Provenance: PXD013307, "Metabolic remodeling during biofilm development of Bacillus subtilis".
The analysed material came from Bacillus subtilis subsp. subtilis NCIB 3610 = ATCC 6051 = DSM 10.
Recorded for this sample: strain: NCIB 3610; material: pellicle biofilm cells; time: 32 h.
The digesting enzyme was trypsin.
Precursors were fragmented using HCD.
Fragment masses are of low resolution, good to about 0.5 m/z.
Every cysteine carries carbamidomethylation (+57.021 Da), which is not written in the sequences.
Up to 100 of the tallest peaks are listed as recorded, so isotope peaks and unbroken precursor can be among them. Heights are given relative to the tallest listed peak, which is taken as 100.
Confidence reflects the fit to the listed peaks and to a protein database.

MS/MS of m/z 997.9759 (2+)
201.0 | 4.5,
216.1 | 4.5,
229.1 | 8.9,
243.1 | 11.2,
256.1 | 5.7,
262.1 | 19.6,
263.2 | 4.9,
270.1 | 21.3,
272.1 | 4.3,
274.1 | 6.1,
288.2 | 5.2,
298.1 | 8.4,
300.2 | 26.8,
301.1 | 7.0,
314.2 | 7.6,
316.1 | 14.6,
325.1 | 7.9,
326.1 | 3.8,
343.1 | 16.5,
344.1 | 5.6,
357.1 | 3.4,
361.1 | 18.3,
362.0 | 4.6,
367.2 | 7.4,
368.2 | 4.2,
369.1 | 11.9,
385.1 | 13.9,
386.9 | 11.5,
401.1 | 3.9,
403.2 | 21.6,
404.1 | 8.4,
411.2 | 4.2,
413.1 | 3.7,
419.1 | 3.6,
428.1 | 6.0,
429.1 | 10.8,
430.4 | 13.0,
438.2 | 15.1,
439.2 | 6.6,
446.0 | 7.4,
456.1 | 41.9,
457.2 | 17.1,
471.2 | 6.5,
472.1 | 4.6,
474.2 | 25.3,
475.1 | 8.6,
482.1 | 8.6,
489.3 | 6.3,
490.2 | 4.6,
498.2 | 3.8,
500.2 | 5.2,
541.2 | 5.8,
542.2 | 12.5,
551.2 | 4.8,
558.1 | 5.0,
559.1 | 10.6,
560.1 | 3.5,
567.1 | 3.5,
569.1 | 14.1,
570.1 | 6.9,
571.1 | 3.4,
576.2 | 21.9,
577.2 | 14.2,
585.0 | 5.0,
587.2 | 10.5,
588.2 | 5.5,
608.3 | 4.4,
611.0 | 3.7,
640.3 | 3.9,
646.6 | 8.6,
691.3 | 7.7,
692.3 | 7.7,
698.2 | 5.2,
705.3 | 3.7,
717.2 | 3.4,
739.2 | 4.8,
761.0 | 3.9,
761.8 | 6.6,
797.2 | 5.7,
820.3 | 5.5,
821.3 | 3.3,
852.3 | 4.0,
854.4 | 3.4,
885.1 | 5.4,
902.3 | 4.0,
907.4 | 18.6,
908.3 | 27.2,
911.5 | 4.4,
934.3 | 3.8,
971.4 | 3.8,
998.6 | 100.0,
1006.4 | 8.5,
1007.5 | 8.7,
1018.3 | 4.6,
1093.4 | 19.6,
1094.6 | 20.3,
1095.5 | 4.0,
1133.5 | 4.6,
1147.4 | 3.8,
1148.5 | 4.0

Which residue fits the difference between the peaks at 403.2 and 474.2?
Here the gap is 71.0, a match for alanine (A) with its residue mass of 71.0.

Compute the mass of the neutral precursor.
The calculation (m/z − 1.00728) × 2 returns 1993.937 Da.

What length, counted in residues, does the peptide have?
19 residues in total.

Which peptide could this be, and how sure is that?
SSIDALEGESVSEDSKVDK (confident, 99%)

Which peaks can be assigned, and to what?
- 262.1: y2
- 361.1: y3
- 489.3: y4
- 576.2: y5
- 691.3: y6
- 820.3: y7
- 907.4: y8
- 1006.4: y9
- 1093.4: y10
- 640.3: y12 2+
- 854.4: y16 2+
- 288.2: b3
- 403.2: b4
- 474.2: b5
- 587.2: b6
- 270.1: b3-H2O
- 385.1: b4-H2O
- 456.1: b5-H2O
- 569.1: b6-H2O
- 698.2: b7-H2O
- 971.4: b10-H2O
- 362.0: y3 iso1
- 457.2: b5-H2O iso1
- 475.1: b5 iso1
- 570.1: b6-H2O iso1
- 821.3: y7 iso1

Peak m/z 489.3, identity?
m/z 489.3 is due to y4, that is, the last 4 residues (KVDK), charge 1+.

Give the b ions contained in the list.
b3, b4, b5 and b6.

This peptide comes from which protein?
Teichuronic acid biosynthesis protein TuaF (tuaF, O32269), residues 144 to 162.

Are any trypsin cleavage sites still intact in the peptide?
1, after K16.